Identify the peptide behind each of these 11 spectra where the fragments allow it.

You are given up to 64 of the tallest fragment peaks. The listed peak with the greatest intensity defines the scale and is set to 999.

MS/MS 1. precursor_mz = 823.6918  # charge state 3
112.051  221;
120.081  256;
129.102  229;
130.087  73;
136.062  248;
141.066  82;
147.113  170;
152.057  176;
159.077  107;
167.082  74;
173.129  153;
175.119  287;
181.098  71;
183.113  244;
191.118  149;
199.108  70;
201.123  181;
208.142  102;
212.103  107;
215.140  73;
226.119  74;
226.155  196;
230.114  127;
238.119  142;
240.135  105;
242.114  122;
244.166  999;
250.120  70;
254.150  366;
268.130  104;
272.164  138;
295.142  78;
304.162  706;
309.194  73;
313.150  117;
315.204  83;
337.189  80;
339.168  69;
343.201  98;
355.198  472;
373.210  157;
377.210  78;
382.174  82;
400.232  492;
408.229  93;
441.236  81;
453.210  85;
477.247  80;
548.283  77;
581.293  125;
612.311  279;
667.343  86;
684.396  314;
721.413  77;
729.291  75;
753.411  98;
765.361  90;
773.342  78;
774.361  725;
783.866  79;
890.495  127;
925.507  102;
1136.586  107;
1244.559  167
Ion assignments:
147.113	y(1)
244.166	y(2)
373.210	y(3)
684.396	y(6)
201.123	b(2)
272.164	b(3)
343.201	b(4)
129.102	y(1)-H2O
130.087	y(1)-NH3
226.155	y(2)-H2O
355.198	y(3)-H2O
753.411	y(7)-H3PO4
377.210	y(7)-H3PO4++
453.210	y(8)-NH3++
925.507	y(9)-H3PO4
183.113	b(2)-H2O
254.150	b(3)-H2O
173.129	a(2)
315.204	a(4)
212.103	internal-SAA-H2O
230.114	internal-SAA
441.236	internal-PTLE
Suggested sequence: LSAASTAT[+79.9663]PSAVAS[+79.9663]ATAS[+79.9663]PTLEPK - tentative / LSAASTATPS[+79.9663]AVAS[+79.9663]ATAS[+79.9663]PTLEPK - doubtful / LSAAST[+79.9663]ATPSAVAS[+79.9663]ATAS[+79.9663]PTLEPK - doubtful / LSAAS[+79.9663]TATPSAVAS[+79.9663]ATAS[+79.9663]PTLEPK - doubtful

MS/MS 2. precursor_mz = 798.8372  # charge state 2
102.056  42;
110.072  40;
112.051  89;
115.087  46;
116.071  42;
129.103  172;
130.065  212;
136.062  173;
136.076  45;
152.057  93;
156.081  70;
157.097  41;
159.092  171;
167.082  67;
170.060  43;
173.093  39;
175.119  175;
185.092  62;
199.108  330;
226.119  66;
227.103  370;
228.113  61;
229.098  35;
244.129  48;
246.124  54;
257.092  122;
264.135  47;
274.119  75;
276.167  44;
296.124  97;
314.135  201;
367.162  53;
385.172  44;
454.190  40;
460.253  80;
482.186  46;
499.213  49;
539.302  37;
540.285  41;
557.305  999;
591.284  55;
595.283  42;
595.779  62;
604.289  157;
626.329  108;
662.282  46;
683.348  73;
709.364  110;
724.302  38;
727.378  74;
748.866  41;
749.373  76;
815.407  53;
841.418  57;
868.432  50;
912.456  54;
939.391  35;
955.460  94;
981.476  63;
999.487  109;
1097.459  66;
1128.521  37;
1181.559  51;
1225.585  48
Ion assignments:
175.119	y(1)
276.167	y(2)
460.253	y(4)
557.305	y(5)
724.302	y(6)
939.391	y(8)
1097.459	y(10)
662.282	y(12)++
274.119	b(2)
626.329	y(6)-H3PO4
727.378	y(7)-H3PO4
841.418	y(8)-H3PO4
912.456	y(9)-H3PO4
999.487	y(10)-H3PO4
1128.521	y(11)-H3PO4
1225.585	y(12)-H3PO4
246.124	a(2)
296.124	internal-SPE-H2O
314.135	internal-SPE
385.172	internal-PESA
499.213	internal-PESAN
102.056	imm(E)
159.092	imm(W)
Suggested sequence: WSPESANTS[+79.9663]PPSTR - confident
Calculated mass: 1595.6617 Da; Bond coverage: 8 of 13; Cleavage: one end was not made by the enzyme; Residues the ladder does not order: W1-S2, P3-E4, S5-A6, N7-T8, P11-S12

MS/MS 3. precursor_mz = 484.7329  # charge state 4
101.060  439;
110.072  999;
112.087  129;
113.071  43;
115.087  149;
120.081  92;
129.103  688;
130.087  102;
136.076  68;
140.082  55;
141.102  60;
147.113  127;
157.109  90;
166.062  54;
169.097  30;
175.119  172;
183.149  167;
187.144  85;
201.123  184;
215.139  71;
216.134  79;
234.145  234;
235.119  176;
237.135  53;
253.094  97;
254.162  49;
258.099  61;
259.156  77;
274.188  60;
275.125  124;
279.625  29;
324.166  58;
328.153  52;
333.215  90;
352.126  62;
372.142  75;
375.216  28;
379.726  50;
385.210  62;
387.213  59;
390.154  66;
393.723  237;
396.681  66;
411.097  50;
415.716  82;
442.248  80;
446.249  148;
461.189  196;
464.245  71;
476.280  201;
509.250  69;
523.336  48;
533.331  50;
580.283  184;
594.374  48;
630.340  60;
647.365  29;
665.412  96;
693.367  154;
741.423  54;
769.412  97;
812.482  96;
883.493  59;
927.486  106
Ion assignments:
147.113	y(1)
234.145	y(2)
333.215	y(3)
533.331	y(5)
275.125	b(2)
390.154	b(3)
461.189	b(4)
279.625	b(5)++
328.153	b(6)++
396.681	b(7)++
129.103	y(1)-H2O
130.087	y(1)-NH3
216.134	y(2)-H2O
215.139	y(4)-NH3++
372.142	b(3)-H2O
110.072	imm(H)
Suggested sequence: HHDAPPHVKS[+79.9663]DTSLVSK as its M+1 isotope - leaning / HHDAPPHVKSDT[+79.9663]SLVSK as its M+1 isotope - doubtful

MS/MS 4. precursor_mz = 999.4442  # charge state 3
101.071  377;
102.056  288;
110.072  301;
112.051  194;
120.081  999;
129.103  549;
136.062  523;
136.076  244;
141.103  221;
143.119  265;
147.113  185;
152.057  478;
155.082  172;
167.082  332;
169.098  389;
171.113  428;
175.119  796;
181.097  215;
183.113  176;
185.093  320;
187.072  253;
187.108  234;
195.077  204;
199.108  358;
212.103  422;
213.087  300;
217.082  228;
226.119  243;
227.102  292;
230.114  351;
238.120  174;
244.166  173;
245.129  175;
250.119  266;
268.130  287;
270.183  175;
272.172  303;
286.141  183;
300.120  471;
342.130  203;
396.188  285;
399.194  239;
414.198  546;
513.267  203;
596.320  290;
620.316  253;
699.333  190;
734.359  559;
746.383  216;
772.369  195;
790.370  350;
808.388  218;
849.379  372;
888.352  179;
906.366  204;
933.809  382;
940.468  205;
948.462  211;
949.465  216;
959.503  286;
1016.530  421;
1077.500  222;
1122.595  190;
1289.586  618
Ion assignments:
175.119	y(1)
620.316	y(6)
734.359	y(7)
849.379	y(8)
948.462	y(9)
1077.500	y(10)
1289.586	y(12)
212.103	b(2)
906.366	b(8)
195.077	b(2)-NH3
808.388	b(8)-H3PO4
888.352	b(8)-H2O
268.130	internal-PST-H2O
286.141	internal-PST
342.130	internal-PDE
414.198	internal-PSTQ
513.267	internal-PSTQV
101.071	imm(Q)
102.056	imm(E)
120.081	imm(F)
949.465	y(9) iso1
Suggested sequence: NPSS[+79.9663]PETIPSTQVADTPDEVDNGPSGFR as its M+2 isotope - tentative / NPS[+79.9663]SPETIPSTQVADTPDEVDNGPSGFR as its M+2 isotope - doubtful

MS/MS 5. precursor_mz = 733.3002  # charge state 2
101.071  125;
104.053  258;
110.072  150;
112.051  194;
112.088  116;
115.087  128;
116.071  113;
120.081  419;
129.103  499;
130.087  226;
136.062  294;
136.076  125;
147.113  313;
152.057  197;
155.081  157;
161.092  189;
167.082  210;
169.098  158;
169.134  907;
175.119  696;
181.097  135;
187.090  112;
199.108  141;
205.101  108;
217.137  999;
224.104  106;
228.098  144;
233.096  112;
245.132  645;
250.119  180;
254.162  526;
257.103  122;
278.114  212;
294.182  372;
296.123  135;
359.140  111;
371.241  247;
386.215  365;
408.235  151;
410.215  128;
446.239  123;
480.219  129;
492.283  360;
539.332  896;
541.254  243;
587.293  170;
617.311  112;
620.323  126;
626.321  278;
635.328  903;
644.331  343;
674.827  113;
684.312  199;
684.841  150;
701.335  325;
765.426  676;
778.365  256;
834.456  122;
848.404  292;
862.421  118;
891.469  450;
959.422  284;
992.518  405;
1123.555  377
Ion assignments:
175.119	y(1)
386.215	y(3)
587.293	y(5)
701.335	y(6)
848.404	y(7)
684.312	y(6)-NH3
228.098	b(3)-H2O
161.092	a(2)
112.088	imm(R-NH3)
120.081	imm(F)
Suggested sequence: TSGGS[+79.9663]FFNSNPNR as its M+1 isotope - tentative / TS[+79.9663]GGSFFNSNPNR as its M+1 isotope - doubtful / T[+79.9663]SGGSFFNSNPNR as its M+1 isotope - doubtful

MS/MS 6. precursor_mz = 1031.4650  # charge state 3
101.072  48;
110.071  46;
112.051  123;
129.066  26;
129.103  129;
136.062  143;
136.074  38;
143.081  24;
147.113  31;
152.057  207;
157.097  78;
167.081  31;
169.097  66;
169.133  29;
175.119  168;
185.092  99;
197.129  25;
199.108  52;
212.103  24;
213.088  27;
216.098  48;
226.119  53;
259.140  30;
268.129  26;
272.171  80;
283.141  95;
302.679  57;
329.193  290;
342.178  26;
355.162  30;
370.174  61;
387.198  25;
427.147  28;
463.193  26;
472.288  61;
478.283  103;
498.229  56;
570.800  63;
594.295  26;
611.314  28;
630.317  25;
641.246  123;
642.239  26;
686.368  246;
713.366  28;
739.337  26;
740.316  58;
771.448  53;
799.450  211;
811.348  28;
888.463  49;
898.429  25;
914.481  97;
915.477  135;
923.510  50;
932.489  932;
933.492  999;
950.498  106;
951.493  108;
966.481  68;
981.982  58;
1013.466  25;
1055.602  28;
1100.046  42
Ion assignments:
175.119	y(1)
329.193	y(3)
185.092	b(2)
370.174	b(4)
498.229	b(5)
611.314	b(6)
915.477	y(8)-H3PO4
570.800	y(10)-H3PO4++
713.366	y(13)-H3PO4++
167.081	b(2)-H2O
157.097	a(2)
342.178	a(4)
101.072	imm(Q)
136.074	imm(Y)
Suggested sequence: SPGQQLS[+79.9663]PTSPTGYSPTSPQYS[+79.9663]PRTPGR as its M+1 isotope - doubtful / SPGQQLS[+79.9663]PTSPTGYSPTSPQYSPRT[+79.9663]PGR as its M+1 isotope - doubtful / SPGQQLSPTSPTGYS[+79.9663]PTSPQYS[+79.9663]PRTPGR as its M+1 isotope - doubtful / SPGQQLSPTS[+79.9663]PTGYSPTSPQYS[+79.9663]PRTPGR as its M+1 isotope - doubtful

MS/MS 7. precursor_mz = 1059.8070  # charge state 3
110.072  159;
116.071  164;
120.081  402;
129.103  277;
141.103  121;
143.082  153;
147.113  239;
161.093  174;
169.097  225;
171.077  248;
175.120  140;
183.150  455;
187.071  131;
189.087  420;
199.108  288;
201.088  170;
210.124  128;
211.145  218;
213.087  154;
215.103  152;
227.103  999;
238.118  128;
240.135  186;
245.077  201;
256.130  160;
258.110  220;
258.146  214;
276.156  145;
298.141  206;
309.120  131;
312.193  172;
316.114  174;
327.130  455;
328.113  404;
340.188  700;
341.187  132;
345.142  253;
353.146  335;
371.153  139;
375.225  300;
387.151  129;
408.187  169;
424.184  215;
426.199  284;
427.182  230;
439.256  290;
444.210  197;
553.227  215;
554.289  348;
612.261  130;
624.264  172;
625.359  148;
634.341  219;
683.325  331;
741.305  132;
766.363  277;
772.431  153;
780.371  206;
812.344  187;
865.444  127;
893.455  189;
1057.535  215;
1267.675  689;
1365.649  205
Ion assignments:
147.113	y(1)
276.156	y(2)
375.225	y(3)
625.359	y(5)
772.431	y(6)
1365.649	y(11)
683.325	y(11)++
189.087	b(2)
129.103	y(1)-H2O
258.146	y(2)-H2O
1057.535	y(9)-H3PO4
1267.675	y(11)-H3PO4
634.341	y(11)-H3PO4++
171.077	b(2)-H2O
258.110	b(3)-H2O
345.142	b(4)-H2O
444.210	b(5)-H2O
161.093	a(2)
298.141	internal-EAP
316.114	internal-DAE
340.188	internal-PEI
387.151	internal-DAEA
427.182	internal-EAPE
439.256	internal-PEIV
110.072	imm(H)
120.081	imm(F)
Suggested sequence: STSSVDAEAPEIVDET[+79.9663]VPLS[+79.9663]ESFHIVEK as its M+2 isotope - doubtful / STSSVDAEAPEIVDET[+79.9663]VPLSES[+79.9663]FHIVEK as its M+2 isotope - doubtful / STS[+79.9663]SVDAEAPEIVDETVPLS[+79.9663]ESFHIVEK as its M+2 isotope - doubtful / STSS[+79.9663]VDAEAPEIVDETVPLS[+79.9663]ESFHIVEK as its M+2 isotope - doubtful

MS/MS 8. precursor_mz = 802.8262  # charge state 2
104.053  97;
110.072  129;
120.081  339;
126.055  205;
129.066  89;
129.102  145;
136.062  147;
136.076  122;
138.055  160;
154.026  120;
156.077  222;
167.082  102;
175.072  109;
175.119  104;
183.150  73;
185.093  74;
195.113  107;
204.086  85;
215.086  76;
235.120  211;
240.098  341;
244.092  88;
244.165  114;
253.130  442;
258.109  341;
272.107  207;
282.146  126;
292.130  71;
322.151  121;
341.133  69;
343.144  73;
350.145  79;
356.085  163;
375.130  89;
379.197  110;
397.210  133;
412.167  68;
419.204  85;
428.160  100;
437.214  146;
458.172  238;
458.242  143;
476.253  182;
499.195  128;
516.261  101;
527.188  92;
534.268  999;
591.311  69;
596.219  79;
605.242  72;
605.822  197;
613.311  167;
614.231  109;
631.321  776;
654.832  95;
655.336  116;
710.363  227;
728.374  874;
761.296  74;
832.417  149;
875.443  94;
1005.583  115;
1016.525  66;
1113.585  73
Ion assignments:
156.077	y(1)
253.130	y(2)
437.214	y(4)
534.268	y(5)
631.321	y(6)
728.374	y(7)
875.443	y(8)
175.072	b(2)
356.085	b(3)
235.120	y(2)-H2O
322.151	y(3)-H2O
419.204	y(4)-H2O
516.261	y(5)-H2O
613.311	y(6)-H2O
710.363	y(7)-H2O
258.109	b(3)-H3PO4
129.066	internal-GA
167.082	internal-PS-H2O
185.093	internal-PS
195.113	internal-PP
244.092	internal-GAD
282.146	internal-PPS
379.197	internal-PPPS
476.253	internal-PPPPS
104.053	imm(M)
110.072	imm(H)
120.081	imm(F)
Suggested sequence: SST[+79.9663]MGADFPPPPSPH - fairly confident / SS[+79.9663]TMGADFPPPPSPH - doubtful / S[+79.9663]STMGADFPPPPSPH - doubtful
Calculated mass: 1603.6378 Da; Bond coverage: 9 of 14; Cleavage: one end was not made by the enzyme; Residues the ladder does not order: M4-D7, P12-S13

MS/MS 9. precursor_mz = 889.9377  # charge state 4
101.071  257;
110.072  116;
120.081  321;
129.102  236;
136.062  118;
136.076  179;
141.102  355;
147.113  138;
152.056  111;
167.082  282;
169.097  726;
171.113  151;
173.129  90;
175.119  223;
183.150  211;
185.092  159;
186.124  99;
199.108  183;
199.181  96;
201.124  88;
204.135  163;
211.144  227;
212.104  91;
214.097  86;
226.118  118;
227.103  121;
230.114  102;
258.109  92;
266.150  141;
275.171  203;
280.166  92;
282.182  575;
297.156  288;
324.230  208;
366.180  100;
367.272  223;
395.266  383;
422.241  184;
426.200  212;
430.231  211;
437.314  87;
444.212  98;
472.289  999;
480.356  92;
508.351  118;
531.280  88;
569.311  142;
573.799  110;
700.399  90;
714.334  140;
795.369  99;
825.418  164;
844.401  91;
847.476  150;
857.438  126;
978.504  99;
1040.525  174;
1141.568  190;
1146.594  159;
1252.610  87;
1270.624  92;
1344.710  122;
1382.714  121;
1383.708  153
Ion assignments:
175.119	y(1)
472.289	y(4)
700.399	y(6)
847.476	y(7)
978.504	y(8)
1146.594	y(10)
573.799	y(10)++
1344.710	y(12)
258.109	b(2)
444.212	b(4)
569.311	y(5)-H2O
426.200	b(4)-H2O
795.369	b(8)-H3PO4
101.071	a(1)
230.114	a(2)
297.156	internal-PAQ
120.081	imm(F)
Suggested sequence: QESVPQGS[+79.9663]PEQAILSPAQPSVPTPAMFIDPSLR as its M+2 isotope - tentative / QESVPQGSPEQAILS[+79.9663]PAQPSVPTPAMFIDPSLR as its M+2 isotope - doubtful / QES[+79.9663]VPQGSPEQAILSPAQPSVPTPAMFIDPSLR as its M+2 isotope - doubtful

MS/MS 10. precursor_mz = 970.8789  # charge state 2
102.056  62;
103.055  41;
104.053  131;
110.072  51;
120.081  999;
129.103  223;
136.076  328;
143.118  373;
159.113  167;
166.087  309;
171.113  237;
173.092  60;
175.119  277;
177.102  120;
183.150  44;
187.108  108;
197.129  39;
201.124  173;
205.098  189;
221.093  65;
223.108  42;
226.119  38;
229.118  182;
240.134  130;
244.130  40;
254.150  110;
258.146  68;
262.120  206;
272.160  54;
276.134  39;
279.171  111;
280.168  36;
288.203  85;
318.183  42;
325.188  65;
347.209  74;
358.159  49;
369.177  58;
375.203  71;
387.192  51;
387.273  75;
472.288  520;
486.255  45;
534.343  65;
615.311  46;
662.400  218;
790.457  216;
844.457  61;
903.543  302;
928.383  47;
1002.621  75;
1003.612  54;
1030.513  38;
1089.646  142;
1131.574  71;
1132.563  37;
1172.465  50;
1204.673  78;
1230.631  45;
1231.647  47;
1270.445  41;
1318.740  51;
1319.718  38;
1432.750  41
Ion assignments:
166.087	y(1)
279.171	y(2)
229.118	b(2)
358.159	b(3)
486.255	b(4)
1270.445	b(10)
318.183	y(3)-H2O
928.383	b(8)-H3PO4
1172.465	b(10)-H3PO4
201.124	a(2)
262.120	internal-GFG
375.203	internal-GFGL
102.056	imm(E)
104.053	imm(M)
120.081	imm(F)
Suggested sequence: VEEKEES[+79.9663]DEDMGFGLF - fairly confident
Calculated mass: 1939.7435 Da; Bond coverage: 6 of 15; Cleavage: one end was not made by the enzyme; Residues the ladder does not order: V1-E2, E5-D10, M11-G14

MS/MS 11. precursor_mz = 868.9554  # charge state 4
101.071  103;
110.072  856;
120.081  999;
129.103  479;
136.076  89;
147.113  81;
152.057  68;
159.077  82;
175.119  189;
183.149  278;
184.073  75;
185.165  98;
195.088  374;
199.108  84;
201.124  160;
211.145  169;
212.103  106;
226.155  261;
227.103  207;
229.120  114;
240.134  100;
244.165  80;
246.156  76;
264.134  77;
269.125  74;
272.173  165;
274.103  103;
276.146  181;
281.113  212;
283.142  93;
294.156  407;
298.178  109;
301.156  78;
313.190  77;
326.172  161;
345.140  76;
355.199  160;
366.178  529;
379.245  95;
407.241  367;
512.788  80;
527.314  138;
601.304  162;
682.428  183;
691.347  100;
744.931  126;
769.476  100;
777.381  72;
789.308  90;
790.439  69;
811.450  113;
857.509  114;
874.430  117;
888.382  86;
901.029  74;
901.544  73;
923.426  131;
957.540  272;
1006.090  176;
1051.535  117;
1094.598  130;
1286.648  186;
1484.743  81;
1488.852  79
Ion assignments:
175.119	y(1)
272.173	y(2)
682.428	y(6)
957.540	y(9)
1094.598	y(10)
1488.852	y(14)
744.931	y(14)++
857.509	y(16)++
901.029	y(17)++
1006.090	y(19)++
283.142	b(3)
789.308	b(7)
888.382	b(8)
366.178	b(4)-H3PO4
691.347	b(7)-H3PO4
274.103	internal-SAD
298.178	internal-PLS
313.190	internal-SPK
326.172	internal-PEV
345.140	internal-ASAD
101.071	imm(Q)
110.072	imm(H)
Suggested sequence: PGQT[+79.9663]PEVVASADLDPLSPKPIALHSTSPTLVPR as its M+2 isotope - fairly confident
Calculated mass: 3469.7858 Da; Bond coverage: 12 of 32; Residues the ladder does not order: P1-Q3, T4-V7, A9-D14, P15-L16, P18-K19, P20-L23, S25-S27, P28-V31

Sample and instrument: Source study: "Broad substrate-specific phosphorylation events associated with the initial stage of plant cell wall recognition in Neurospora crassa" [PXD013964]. Source organism: Neurospora crassa. Proteins were subjected to digestion with trypsin. Source instrument: Q Exactive.